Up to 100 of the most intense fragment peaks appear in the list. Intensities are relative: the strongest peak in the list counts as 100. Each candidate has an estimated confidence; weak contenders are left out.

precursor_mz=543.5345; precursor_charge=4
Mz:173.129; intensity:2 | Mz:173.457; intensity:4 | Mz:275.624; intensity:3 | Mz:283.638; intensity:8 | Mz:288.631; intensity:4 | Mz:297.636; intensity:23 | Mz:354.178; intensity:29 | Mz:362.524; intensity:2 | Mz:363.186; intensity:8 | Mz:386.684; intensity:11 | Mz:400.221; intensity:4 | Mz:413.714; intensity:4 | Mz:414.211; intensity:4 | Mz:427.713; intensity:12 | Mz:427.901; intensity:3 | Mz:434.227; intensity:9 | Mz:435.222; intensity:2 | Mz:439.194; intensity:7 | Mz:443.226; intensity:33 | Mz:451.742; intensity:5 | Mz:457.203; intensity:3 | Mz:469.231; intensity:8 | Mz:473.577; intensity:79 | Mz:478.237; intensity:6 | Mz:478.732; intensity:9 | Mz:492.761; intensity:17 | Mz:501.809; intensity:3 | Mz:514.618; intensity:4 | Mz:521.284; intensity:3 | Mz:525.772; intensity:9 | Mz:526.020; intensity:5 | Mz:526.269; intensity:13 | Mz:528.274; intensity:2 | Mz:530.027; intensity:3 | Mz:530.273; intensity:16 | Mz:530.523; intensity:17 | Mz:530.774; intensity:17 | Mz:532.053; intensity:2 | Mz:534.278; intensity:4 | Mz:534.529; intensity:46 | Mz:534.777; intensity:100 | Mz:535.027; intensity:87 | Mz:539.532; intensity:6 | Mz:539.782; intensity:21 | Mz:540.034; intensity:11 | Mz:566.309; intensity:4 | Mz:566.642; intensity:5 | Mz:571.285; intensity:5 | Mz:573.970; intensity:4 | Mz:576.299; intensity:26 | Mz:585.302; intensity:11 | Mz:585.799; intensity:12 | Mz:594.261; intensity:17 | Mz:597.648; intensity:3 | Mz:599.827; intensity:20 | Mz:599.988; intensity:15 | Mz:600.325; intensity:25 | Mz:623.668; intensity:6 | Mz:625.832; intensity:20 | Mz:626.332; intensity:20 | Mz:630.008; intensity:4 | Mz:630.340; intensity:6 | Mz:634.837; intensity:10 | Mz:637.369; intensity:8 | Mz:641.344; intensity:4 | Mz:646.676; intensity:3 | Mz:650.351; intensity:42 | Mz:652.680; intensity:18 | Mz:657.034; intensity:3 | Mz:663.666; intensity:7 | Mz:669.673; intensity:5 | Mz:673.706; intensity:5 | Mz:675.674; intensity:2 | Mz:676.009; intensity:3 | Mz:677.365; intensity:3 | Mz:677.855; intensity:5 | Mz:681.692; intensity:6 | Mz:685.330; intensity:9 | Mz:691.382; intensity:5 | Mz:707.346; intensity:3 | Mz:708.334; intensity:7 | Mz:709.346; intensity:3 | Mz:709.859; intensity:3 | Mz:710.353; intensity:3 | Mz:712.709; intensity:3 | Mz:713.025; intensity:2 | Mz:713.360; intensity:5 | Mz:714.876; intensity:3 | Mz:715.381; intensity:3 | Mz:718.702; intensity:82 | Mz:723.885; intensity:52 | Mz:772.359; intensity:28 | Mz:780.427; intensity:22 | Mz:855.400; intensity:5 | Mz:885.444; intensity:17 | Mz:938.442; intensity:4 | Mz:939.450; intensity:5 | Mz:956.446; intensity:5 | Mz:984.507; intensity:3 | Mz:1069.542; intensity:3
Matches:
1. QSSATHLFTLTVLSNHASEK 99%
Mods: none
Monoisotopic mass: 2170.1018 Da
Bond coverage: 18 of 19
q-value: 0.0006
Source protein: Rho guanine nucleotide exchange factor 26 (Arhgef26, D3YYY8)
Taxon: Mus musculus
Precursor neutral mass: 2170.109 Da
Order not shown by the fragments: S18-E19
Ions assigned:
m/z 297.636: b_6-H2O²⁺
m/z 354.178: b_7-H2O²⁺
m/z 362.524: y_10³⁺
m/z 363.186: y_3
m/z 386.684: y_7²⁺
m/z 400.221: y_11³⁺
m/z 427.713: b_8-H2O²⁺
m/z 434.227: y_4
m/z 443.226: y_8²⁺
m/z 457.203: b_5-H2O
m/z 478.237: b_9-H2O²⁺
m/z 478.732: b_9-NH3²⁺
m/z 492.761: y_9²⁺
m/z 534.278: y_10-H2O²⁺
m/z 534.777: b_10-H2O²⁺
m/z 566.309: y_15³⁺
m/z 566.642: y_15³⁺ isotope
m/z 571.285: y_5
m/z 585.302: b_11-H2O²⁺
m/z 585.799: b_11-NH3²⁺
m/z 594.261: b_6-H2O
m/z 599.827: y_11²⁺
m/z 599.988: y_16³⁺
m/z 600.325: y_16³⁺ isotope
m/z 623.668: y_17³⁺
m/z 634.837: b_12-H2O²⁺
m/z 641.344: y_12-H2O²⁺
m/z 650.351: y_12²⁺
m/z 652.680: y_18³⁺
m/z 675.674: b_19³⁺
m/z 676.009: b_19³⁺ isotope
m/z 681.692: y_19³⁺
m/z 685.330: y_6
m/z 691.382: b_13-H2O²⁺
m/z 707.346: b_7-H2O
m/z 708.334: b_7-NH3
m/z 714.876: y_13-H2O²⁺
m/z 715.381: y_13-H2O²⁺ isotope
m/z 723.885: y_13²⁺
m/z 772.359: y_7
m/z 780.427: y_14²⁺
m/z 855.400: b_8-NH3
m/z 885.444: y_8
m/z 956.446: b_9-NH3
m/z 984.507: y_9
m/z 1069.542: b_10-NH3

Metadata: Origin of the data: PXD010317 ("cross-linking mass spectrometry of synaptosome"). The biological material was derived from Mus musculus. Conditions of this sample: run type: fraction series; strain: C57BL/6; material: cerebellum; extract: synaptosome fraction; treatment: DSSO cross-linking; fraction: SCX fraction 18. Digested with trypsin. MS instrument: LTQ Orbitrap Elite | fragmentation: CID.